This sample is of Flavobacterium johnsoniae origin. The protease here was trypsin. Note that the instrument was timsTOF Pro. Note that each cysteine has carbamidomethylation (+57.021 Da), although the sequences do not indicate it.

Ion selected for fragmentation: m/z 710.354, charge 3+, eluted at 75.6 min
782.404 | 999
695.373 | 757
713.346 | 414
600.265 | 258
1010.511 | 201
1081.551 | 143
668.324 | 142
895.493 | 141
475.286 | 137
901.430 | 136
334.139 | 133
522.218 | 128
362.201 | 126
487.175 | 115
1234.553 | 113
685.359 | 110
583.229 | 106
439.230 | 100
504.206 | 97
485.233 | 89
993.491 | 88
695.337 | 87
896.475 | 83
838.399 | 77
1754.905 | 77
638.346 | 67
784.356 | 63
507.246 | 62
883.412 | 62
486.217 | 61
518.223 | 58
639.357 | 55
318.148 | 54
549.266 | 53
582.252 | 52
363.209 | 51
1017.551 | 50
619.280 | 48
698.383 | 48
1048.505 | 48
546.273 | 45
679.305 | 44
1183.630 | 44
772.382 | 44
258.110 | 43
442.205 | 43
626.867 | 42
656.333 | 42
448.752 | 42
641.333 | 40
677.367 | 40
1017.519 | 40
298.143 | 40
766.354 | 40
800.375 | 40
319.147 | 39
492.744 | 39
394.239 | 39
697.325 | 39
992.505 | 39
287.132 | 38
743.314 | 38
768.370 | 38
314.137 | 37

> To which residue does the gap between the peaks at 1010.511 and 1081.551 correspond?
The separation is 71.040, consistent with alanine (A) at residue mass 71.037.

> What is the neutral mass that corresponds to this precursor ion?
Taking the proton mass 1.00728 off the m/z and then multiplying by 3 gives 2128.040 Da.

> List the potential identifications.
LDEQNISTFADLSGYINTK [99%]

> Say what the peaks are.
258.110  EQ internal
334.139  FAD internal
362.201  y(3)
475.286  y(4)
485.233  EQNI internal
486.217  b(4)
487.175  DEQN internal
582.252  b(5)-H2O
583.229  b(5)-NH3
600.265  b(5)
638.346  y(5)
656.333  y(12)-H2O^2
677.367  y(6)-H2O
695.337  b(6)-H2O
695.373  y(6)
713.346  b(6)
772.382  a(7)
782.404  y(7)
800.375  b(7)
883.412  b(8)-H2O
895.493  y(8)
901.430  b(8)
992.505  y(9)-H2O
993.491  y(9)-NH3
1010.511  y(9)
1048.505  b(9)
1081.551  y(10)
1234.553  b(11)

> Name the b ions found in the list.
b4, b5, b6, b7, b8, b9 and b11.

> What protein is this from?
Serine protease (BKM63_01440, A0A1J7BZ34), residues 328 to 346.

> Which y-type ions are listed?
y3, y4, y5, y6, y7, y8, y9 and y10.